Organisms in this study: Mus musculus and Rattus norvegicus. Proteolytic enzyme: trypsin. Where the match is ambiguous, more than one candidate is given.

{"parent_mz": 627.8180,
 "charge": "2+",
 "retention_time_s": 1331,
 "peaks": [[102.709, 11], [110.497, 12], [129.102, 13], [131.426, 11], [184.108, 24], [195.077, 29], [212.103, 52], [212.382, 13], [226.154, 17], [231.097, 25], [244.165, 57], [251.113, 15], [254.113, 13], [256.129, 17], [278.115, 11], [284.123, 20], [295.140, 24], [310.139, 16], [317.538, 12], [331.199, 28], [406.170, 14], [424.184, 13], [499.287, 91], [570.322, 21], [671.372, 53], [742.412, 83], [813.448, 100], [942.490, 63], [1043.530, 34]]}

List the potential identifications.
* NPTEAATAPASPK	99%

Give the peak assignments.
m/z 813.448: y9
m/z 499.287: y5
m/z 742.412: y8
m/z 942.490: y10
m/z 244.165: y2
m/z 671.372: y7
m/z 212.103: b2
m/z 1043.530: y11
m/z 195.077: b2-NH3
m/z 331.199: y3
m/z 231.097: internal-TE
m/z 184.108: a2
m/z 295.140: b3-H2O
m/z 570.322: y6
m/z 226.154: y2-H2O
m/z 256.129: internal-PAS
m/z 129.102: y1-H2O
m/z 424.184: b4-H2O